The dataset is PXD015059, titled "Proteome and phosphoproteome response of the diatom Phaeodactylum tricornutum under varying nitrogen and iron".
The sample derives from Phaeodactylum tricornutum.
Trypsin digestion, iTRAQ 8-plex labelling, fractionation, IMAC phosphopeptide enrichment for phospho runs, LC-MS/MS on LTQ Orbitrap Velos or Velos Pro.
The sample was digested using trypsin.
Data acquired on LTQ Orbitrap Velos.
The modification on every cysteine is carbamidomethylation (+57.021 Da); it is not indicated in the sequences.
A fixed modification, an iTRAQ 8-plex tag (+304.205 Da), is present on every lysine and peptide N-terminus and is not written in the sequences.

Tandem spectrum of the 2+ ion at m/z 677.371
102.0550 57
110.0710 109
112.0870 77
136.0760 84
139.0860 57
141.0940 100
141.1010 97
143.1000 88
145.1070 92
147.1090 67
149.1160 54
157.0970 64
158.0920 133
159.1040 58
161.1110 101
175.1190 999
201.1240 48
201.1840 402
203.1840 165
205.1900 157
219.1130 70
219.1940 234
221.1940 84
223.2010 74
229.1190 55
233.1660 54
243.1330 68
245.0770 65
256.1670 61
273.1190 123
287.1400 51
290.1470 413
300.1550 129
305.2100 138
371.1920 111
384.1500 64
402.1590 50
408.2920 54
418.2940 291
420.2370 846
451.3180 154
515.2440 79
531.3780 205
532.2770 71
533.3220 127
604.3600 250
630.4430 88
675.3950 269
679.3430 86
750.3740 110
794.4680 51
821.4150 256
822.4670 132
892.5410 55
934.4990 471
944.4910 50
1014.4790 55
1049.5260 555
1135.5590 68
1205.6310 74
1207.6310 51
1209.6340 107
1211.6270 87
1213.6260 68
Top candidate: DIAAFLQ(+0.98)DR 99%
Mods: deamidation on Q7
Formula: C53[13C]7H96N15[15N]O19
Calculated mass: 1352.7243 Da
Share of listed intensity explained: 52%
Bond coverage: 7 of 8
Measured neutral mass: 1352.727 Da
Residues the ladder does not order: L6-Q7
Fragment annotation: y1 (175.1190) | y2 (290.1470) | y4 (532.2770) | y5 (679.3430) | y6 (750.3740) | y7 (821.4150) | y8 (934.4990) | b1 (420.2370) | b2 (533.3220) | b3 (604.3600) | b4 (675.3950) | b5 (822.4670) | y1-NH3 (158.0920) | y2-NH3 (273.1190) | y3-NH3 (402.1590) | y4-NH3 (515.2440) | a5 (794.4680) | int AF (219.1130) | int LQ(+0.98) (243.1330) | int Q(+0.98)D (245.0770) | int IAA (256.1670) | imm. R-NH3 (112.0870) | intact tag (305.2100)